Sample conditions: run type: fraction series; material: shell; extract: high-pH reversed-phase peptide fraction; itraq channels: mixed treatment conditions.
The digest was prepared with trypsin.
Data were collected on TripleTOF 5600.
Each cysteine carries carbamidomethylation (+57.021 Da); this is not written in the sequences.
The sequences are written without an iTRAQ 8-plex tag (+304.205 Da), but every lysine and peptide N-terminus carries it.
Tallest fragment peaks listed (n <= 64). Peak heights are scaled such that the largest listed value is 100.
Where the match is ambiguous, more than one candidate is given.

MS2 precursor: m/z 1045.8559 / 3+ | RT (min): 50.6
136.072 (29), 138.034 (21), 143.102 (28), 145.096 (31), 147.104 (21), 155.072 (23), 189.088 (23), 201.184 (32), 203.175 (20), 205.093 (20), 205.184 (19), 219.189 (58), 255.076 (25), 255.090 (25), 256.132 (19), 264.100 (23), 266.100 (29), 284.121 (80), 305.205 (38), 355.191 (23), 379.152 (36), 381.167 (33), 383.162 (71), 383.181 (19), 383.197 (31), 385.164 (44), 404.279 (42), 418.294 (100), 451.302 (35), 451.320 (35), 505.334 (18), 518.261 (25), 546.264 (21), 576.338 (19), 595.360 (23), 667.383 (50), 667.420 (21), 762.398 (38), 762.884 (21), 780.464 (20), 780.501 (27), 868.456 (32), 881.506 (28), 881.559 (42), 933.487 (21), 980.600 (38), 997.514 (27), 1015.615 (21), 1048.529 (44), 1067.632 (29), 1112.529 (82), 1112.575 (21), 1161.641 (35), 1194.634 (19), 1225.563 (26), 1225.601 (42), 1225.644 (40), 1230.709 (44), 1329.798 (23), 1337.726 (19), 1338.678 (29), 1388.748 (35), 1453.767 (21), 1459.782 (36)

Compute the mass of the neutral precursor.
That works out to 3134.546 Da: (m/z − 1.00728) × 3.

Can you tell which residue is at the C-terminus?
Lysine, i.e. K.

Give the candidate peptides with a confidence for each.
ISM[Oxidation]SEEDLLNAPGEVYSVTLSEK
Est. probability: 0.99

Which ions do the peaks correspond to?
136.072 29 ?
138.034 21 ?
143.102 28 ?
145.096 31 ?
147.104 21 ?
155.072 23 ?
189.088 23 ?
201.184 32 ?
203.175 20 ?
205.093 20 ?
205.184 19 ?
219.189 58 ?
255.076 25 ?
255.090 25 ?
256.132 19 ?
264.100 23 ?
266.100 29 ?
284.121 80 ?
305.205 38 ?
355.191 23 ?
379.152 36 ?
381.167 33 ?
383.162 71 ?
383.181 19 ?
383.197 31 int(PGEV)
385.164 44 ?
404.279 42 ?
418.294 100 b1
451.302 35 ?
451.320 35 y1
505.334 18 b2
518.261 25 ?
546.264 21 ?
576.338 19 ?
595.360 23 ?
667.383 50 y3
667.420 21 ?
762.398 38 ?
762.884 21 ?
780.464 20 y4
780.501 27 ?
868.456 32 b5
881.506 28 ?
881.559 42 ?
933.487 21 b6-CH4SO
980.600 38 y6
997.514 27 ?
1015.615 21 ?
1048.529 44 ?
1067.632 29 y7
1112.529 82 b7
1112.575 21 ?
1161.641 35 ?
1194.634 19 ?
1225.563 26 ?
1225.601 42 b8
1225.644 40 ?
1230.709 44 y8
1329.798 23 ?
1337.726 19 ?
1338.678 29 b9
1388.748 35 ?
1453.767 21 ?
1459.782 36 ?

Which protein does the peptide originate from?
Plastocyanin (Ahy_B07g088157, A0A444YDW8), residues 126 to 148 (shared; other genes: 1).